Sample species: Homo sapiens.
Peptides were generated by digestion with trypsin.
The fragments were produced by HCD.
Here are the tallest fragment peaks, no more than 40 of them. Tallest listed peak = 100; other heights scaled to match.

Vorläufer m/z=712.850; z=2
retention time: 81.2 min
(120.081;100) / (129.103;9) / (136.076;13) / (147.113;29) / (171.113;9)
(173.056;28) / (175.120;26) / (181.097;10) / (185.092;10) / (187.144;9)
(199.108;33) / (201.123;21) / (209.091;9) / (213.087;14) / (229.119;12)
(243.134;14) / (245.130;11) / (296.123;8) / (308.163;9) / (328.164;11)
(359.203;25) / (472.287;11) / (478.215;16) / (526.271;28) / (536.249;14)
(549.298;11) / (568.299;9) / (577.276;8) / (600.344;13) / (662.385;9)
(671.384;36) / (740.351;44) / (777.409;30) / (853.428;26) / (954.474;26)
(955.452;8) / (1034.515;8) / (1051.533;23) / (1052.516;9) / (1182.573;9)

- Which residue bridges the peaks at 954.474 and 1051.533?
  The residue mass of proline (P) is 97.053, which matches the gap of 97.059.

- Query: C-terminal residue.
  K, lysine.

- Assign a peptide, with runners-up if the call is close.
  1. EPFPTIYVDSQ[Deamidated]K (99%)

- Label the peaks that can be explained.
  147.113 = y1, 478.215 = y4, 577.276 = y5, 740.351 = y6, 853.428 = y7, 954.474 = y8, 1051.533 = y9, 526.271 = y9^2, 129.103 = y1-H2O, 1034.515 = y9-NH3, 209.091 = b2-H2O, 199.108 = a2, 245.130 = int(PF), 120.081 = immonium F, 136.076 = immonium Y

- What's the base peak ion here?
  The annotation at m/z 120.081 is immonium F, which stands for the immonium ion of phenylalanine.